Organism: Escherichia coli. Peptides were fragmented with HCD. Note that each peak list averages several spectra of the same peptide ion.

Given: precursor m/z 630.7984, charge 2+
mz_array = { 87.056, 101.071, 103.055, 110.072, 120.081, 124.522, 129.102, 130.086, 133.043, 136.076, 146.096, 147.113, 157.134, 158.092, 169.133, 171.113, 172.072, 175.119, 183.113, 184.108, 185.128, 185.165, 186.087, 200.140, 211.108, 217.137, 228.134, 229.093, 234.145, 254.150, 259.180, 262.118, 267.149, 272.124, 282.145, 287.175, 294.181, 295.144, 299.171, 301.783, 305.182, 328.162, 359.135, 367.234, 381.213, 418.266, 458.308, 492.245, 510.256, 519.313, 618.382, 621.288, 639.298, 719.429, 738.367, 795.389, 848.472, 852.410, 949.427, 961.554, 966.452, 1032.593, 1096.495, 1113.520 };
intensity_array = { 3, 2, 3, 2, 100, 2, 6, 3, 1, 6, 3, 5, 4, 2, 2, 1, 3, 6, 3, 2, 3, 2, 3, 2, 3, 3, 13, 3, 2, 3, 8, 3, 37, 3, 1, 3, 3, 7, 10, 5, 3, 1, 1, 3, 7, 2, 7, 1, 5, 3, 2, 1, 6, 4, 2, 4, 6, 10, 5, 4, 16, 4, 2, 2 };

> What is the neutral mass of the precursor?
That works out to 1259.582 Da: (m/z − 1.00728) × 2.

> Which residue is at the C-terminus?
Residue: lysine (K).

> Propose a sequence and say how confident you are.
FFNGGVEESFK 0.99

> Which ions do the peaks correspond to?
y1 at 147.113, y2 at 294.181, y3 at 381.213, y4 at 510.256, y5 at 639.298, y6 at 738.367, y7 at 795.389, y8 at 852.410, y9 at 966.452, y10 at 1113.520, b2 at 295.144, y1-H2O at 129.102, y1-NH3 at 130.086, y4-H2O at 492.245, y5-H2O at 621.288, a2 at 267.149, internal NG at 172.072, internal NGG at 229.093, internal FN at 262.118, internal NGGV at 328.162, immonium N at 87.056, immonium F at 120.081

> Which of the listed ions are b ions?
b2.

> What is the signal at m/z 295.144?
m/z 295.144 is due to b2, that is, the first 2 residues (FF), charge 1+.